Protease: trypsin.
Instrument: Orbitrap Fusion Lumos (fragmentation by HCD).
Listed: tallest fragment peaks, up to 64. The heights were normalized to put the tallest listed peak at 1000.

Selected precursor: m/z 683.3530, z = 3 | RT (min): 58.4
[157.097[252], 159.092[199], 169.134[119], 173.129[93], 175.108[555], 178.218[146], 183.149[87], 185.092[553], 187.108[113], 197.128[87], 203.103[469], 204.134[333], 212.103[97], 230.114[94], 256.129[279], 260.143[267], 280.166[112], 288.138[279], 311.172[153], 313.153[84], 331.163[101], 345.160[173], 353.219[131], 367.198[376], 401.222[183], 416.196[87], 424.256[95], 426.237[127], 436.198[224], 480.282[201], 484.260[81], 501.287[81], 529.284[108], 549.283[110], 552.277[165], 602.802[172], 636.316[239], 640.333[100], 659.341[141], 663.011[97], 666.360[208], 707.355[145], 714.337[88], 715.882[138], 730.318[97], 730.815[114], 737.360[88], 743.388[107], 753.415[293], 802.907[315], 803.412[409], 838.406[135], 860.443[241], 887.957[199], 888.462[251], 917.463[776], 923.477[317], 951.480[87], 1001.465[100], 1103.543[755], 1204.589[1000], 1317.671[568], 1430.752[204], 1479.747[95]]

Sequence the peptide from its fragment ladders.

Taking the precursor at m/z 683.3530 with its charge of 3+, we get a neutral mass of 2047.037 Da.

y ions in order from the C-terminus, measured from water plus a proton (19.018):
y2 204.134: +185.116 = a gap, perhaps G + K
y3 367.198: +163.064 = Y
y4 480.282: +113.084 = L/I
y5 666.360: +186.078 = W
y6 803.412: +137.052 = H
y7 860.443: +57.031 = G
y8 917.463: +57.020 = G
y9 1103.543: +186.080 = W
y10 1204.589: +101.046 = T
y11 1317.671: +113.082 = L/I
y12 1430.752: +113.081 = L/I
Delta mass, final y ion to intact peptide (MH+): 617.29 = an unassigned stretch

We read the b series from the N-terminus, starting from a proton (1.007):
b2 203.103: +202.096 = a gap, perhaps A + M, or T + T
b? 331.163: +128.060 = a gap, perhaps Q, or A + G

Across the two ladders, b 331.163 to the complement of y 1430.752: 287.14 = a gap, perhaps M + R, or T + W

Result: <gap 202.096><gap 128.060><gap 287.14>LLTWGGHWLY<gap 185.116>, incomplete where a mass is shown. L is written for L/I.

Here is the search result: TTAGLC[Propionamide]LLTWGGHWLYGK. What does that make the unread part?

Gap 202.096 -> TT (202.095)
Gap 128.060 -> AG (128.059)
Gap 287.14 -> LC[Propionamide] (287.130)
Gap 185.116 -> GK (185.116)
Calculated mass 2047.035 Da; observed 2047.037 Da.

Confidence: 90%
What each peak is: 159.092: Imm-W, 175.108: a2, 185.092: b2-H2O, 187.108: y2-NH3, 203.103: b2, 204.134: y2, 212.103: internal TAG-H2O, 230.114: internal TAG, 256.129: b3-H2O, 260.143: internal LC[Propionamide]-CO, 288.138: internal LC[Propionamide], 313.153: b4-H2O, 331.163: b4, 345.160: internal GLC[Propionamide], 367.198: y3, 401.222: internal LC[Propionamide]L, 416.196: internal AGLC[Propionamide], 426.237: b5-H2O, 480.282: y4, 552.277: y9 2+, 602.802: y10 2+, 659.341: y11 2+, 666.360: y5, 715.882: y12 2+, 802.907: y13 2+, 803.412: y6, 860.443: y7, 887.957: y15 2+, 888.462: y15 2+ 13C, 917.463: y8, 923.477: y16 2+, 951.480: b17 2+, 1103.543: y9, 1204.589: y10, 1317.671: y11, 1430.752: y12